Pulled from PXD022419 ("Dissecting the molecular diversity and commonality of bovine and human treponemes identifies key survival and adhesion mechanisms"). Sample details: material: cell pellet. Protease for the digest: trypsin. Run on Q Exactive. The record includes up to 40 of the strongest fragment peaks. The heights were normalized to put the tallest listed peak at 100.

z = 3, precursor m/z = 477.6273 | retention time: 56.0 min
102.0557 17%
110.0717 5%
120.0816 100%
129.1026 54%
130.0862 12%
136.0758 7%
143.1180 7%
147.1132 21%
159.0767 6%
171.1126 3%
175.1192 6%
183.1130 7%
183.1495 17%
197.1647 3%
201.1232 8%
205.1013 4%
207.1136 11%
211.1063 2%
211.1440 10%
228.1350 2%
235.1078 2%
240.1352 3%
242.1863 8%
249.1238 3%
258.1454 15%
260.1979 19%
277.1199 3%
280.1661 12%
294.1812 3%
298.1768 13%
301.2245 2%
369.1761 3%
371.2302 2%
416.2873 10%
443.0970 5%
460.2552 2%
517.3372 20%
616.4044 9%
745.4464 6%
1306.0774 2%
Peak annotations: 147.1132 = y1, 260.1979 = y2, 416.2873 = y4, 517.3372 = y5, 616.4044 = y6, 745.4464 = y7, 242.1863 = b2, 129.1026 = y1-H2O, 130.0862 = y1-NH3, 159.0767 = internal-TG, 183.1130 = internal-IS-H2O, 183.1495 = internal-IP-CO, 201.1232 = internal-IS, 207.1136 = internal-SF-CO, 211.1440 = internal-IP, 235.1078 = internal-SF, 240.1352 = internal-VTG-H2O, 249.1238 = internal-FE-CO, 258.1454 = internal-VTG, 277.1199 = internal-FE, 280.1661 = internal-PIS-H2O, 298.1768 = internal-PIS, 371.2302 = internal-TGVL, 102.0557 = imm(E), 120.0816 = imm(F)
Ranked matches:
1) KIPISFEVTGVLK (99%)
Modifications: none
Elemental formula: C68H115N15O18
Calculated monoisotopic mass: 1429.8545 Da
Precursor mass error: +3.9 ppm
Explained intensity: 87%
Bonds covered: 7 of 12
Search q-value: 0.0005
Precursor neutral mass: 1429.860 Da
Order not shown by the fragments: K1-I2, P3-F6, G10-V11